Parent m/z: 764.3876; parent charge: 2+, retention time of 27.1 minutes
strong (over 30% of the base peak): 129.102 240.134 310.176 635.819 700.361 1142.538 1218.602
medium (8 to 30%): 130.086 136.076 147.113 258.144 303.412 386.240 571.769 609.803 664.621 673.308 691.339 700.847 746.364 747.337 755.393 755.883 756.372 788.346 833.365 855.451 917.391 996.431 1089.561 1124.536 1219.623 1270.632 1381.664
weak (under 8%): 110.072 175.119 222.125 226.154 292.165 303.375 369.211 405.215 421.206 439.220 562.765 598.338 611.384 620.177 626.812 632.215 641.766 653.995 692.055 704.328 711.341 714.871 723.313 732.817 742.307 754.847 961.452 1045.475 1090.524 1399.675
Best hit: KEKPKEDAYEYK
P(correct): 99%
Mods: none; Chemical formula: C69H106N16O23; Error: -0.7 ppm; Intensity explained: 69%; Protein: U3 small nucleolar ribonucleoprotein protein MPP10 (MPHOSPH10, O00566); Residues: 444-455; Protein's organism: Homo sapiens; Stretches of unproven order: A8-Y9
Peaks accounted for: 147.113: y1, 310.176: y2, 439.220: y3, 788.346: y6, 917.391: y7, 1045.475: y8, 1142.538: y9, 571.769: y9++, 1270.632: y10, 635.819: y10++, 1399.675: y11, 258.144: b2, 386.240: b3, 611.384: b5, 855.451: b7, 1089.561: b9, 1218.602: b10, 609.803: b10++, 1381.664: b11, 691.339: b11++, 129.102: y1-H2O, 130.086: y1-NH3, 292.165: y2-H2O, 421.206: y3-H2O, 1124.536: y9-H2O, 562.765: y9-H2O++, 626.812: y10-H2O++, 240.134: b2-H2O, 369.211: b3-NH3, 755.883: prec-NH3++, 226.154: internal KP, 704.328: internal PKEDAY, 136.076: imm Y

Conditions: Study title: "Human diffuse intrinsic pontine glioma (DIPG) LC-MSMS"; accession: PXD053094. The origin of the sample is Homo sapiens. Conditions of this sample: material: anti-Flag immunoprecipitate from whole-cell lysate; extract: Flag affinity pull-down, SDS-PAGE gel bands. Protease used: trypsin. Recorded with HCD fragmentation (instrument: Q Exactive HF).